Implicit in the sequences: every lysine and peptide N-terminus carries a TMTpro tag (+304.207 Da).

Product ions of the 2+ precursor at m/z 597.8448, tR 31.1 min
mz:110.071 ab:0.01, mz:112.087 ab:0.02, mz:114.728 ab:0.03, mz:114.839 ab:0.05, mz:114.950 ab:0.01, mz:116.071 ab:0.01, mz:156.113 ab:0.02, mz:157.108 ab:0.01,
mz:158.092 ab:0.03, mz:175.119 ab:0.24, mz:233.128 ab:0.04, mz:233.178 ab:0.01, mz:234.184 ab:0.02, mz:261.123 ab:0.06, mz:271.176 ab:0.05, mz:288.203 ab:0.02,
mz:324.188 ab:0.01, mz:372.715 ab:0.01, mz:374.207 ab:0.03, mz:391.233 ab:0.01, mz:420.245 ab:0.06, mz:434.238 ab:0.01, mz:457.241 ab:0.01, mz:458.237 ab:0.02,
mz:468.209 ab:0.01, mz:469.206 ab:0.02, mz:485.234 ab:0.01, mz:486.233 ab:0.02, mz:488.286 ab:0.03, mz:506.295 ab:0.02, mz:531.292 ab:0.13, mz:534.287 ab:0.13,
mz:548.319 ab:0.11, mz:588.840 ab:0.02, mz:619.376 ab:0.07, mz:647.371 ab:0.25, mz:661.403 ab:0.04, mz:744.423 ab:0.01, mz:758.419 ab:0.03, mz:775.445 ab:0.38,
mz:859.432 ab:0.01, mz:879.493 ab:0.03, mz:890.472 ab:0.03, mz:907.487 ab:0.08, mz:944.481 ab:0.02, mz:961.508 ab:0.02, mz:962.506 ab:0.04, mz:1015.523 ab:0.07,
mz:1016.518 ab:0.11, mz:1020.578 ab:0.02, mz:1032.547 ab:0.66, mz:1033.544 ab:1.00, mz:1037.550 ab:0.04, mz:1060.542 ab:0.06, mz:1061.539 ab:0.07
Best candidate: DNIPYLR
Reliability: very strong, 99%
Runners-up: nothing close
Modified residues: only the fixed ones
Calculated mass: 1193.6729 Da
Mass error: +1.8 ppm
Backbone bonds with an ion: 6 of 6
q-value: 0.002
Species: Mus musculus
Measured neutral mass: 1193.675 Da
Order taken from the database: none
Annotated peaks: 112.087: Imm-R-NH3; 157.108: y_1-H2O+; 158.092: y_1-NH3+; 175.119: y_1+; 233.128: int(PY-CO); 261.123: int(PY); 271.176: y_2-NH3+; 288.203: y_2+; 374.207: int(IPY); 420.245: b_1+; 434.238: y_3-NH3+; 506.295: a_2+; 531.292: y_4-NH3+; 534.287: b_2+; 548.319: y_4+; 588.840: prec-H2O++; 619.376: a_3+; 647.371: b_3+; 661.403: y_5+; 744.423: b_4+; 758.419: y_6-NH3+; 775.445: y_6+; 879.493: a_5+; 890.472: b_5-NH3+; 907.487: b_5+; 1020.578: b_6+

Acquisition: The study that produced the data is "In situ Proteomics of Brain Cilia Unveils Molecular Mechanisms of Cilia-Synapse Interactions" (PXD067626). The sample originates from Mus musculus. Recorded for this sample: extract: streptavidin-enriched biotinylated proteins; fraction: fraction 4. The proteins were cleaved with trypsin. These are HCD spectra.